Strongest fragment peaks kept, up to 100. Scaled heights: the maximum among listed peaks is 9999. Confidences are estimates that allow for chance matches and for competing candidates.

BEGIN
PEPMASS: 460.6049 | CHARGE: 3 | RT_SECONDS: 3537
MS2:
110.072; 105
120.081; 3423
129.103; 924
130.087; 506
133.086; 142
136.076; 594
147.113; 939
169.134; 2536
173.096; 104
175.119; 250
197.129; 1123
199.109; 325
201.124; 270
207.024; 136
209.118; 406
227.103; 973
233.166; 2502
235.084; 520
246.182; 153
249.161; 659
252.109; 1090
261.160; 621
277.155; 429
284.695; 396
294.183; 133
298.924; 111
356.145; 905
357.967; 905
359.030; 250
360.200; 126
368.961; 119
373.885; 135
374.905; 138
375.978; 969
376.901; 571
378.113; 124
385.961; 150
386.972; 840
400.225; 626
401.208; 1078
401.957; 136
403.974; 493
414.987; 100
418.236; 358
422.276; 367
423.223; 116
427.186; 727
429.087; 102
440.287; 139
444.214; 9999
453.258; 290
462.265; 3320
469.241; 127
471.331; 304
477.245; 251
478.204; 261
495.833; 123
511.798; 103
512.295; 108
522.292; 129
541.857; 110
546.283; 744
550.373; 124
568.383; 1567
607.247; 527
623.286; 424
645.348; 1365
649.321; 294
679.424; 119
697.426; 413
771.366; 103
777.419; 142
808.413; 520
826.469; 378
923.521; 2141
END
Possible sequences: {"IFPVPEEPPVKK": "99%"}
Formula: C67H106N14O17; Explained intensity: 38%; Protein match: E3 SUMO-protein ligase ZBED1 (ZBED1, O96006); Protein positions: 520-531
Fragment matches:
y1+: 147.113
y4+: 471.331
y5+: 568.383
y5++: 284.695
y6+: 697.426
y7+: 826.469
y8+: 923.521
y8++: 462.265
y9++: 511.798
y10+++: 373.885
b2+: 261.160
y1-H2O+: 129.103
y1-NH3+: 130.087
y8-H2O++: 453.258
a2+: 233.166
internal PVP: 294.183
internal PEE: 356.145
internal PPVK: 422.276
internal PVPE: 423.223
internal PVPEEP: 649.321
imm. F: 120.081
y9++ 13C: 512.295

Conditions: In terms of species, the sample is from Homo sapiens. enzyme=trypsin. Method used for fragmentation: HCD.